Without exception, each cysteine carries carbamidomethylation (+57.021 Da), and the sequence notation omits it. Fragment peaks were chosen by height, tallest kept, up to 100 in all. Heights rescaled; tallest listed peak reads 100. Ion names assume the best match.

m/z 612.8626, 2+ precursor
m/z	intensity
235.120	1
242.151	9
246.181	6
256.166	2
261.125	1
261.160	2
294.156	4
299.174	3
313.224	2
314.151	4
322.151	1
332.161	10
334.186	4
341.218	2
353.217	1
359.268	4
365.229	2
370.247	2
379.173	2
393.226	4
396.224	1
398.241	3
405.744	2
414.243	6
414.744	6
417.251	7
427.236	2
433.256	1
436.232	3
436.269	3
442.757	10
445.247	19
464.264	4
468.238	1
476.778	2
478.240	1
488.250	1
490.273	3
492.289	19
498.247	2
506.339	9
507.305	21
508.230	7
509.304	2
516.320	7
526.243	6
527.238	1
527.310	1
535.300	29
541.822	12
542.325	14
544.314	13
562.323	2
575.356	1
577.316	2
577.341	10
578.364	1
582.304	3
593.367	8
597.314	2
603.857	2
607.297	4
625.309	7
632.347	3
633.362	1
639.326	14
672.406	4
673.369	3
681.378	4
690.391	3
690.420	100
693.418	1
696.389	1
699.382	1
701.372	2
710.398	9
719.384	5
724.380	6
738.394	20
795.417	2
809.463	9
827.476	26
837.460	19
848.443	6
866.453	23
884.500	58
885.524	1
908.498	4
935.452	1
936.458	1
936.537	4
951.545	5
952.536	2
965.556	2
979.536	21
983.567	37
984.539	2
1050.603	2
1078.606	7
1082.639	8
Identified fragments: 246.181 -> y2, 359.268 -> y3, 506.339 -> y4, 593.367 -> y5, 690.420 -> y6, 827.476 -> y7, 414.243 -> y7++, 398.241 -> b5, 535.300 -> b6, 632.347 -> b7, 719.384 -> b8, 866.453 -> b9, 979.536 -> b10, 490.273 -> b10++, 1078.606 -> b11, 575.356 -> y5-H2O, 672.406 -> y6-H2O, 809.463 -> y7-H2O, 701.372 -> b8-H2O, 848.443 -> b9-H2O, 370.247 -> a5, 507.305 -> a6, 951.545 -> a10, 603.857 -> precursor-H2O++, 314.151 -> int. PSF-H2O, 322.151 -> int. HPS, 332.161 -> int. PSF, 341.218 -> int. AVVA, 445.247 -> int. PSFL, 544.314 -> int. PSFLV, 414.744 -> y7++ isotope
Rank 1: GAVVAHPSFLVK
Probability correct: 98%
Molecular formula: C58H93N15O14 | Calculated mass: 1223.7026 Da | Mass error: +6.5 ppm | Intensity explained: 48% | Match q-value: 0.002

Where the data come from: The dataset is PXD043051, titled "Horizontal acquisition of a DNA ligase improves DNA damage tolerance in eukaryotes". In terms of species, the sample is from Adineta vaga. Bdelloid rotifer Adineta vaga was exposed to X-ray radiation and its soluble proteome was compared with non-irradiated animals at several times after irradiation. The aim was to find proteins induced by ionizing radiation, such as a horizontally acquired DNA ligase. Sample details: material: whole animal soluble protein extract. Protein cleavage by trypsin. For these measurements the instrument was timsTOF Pro.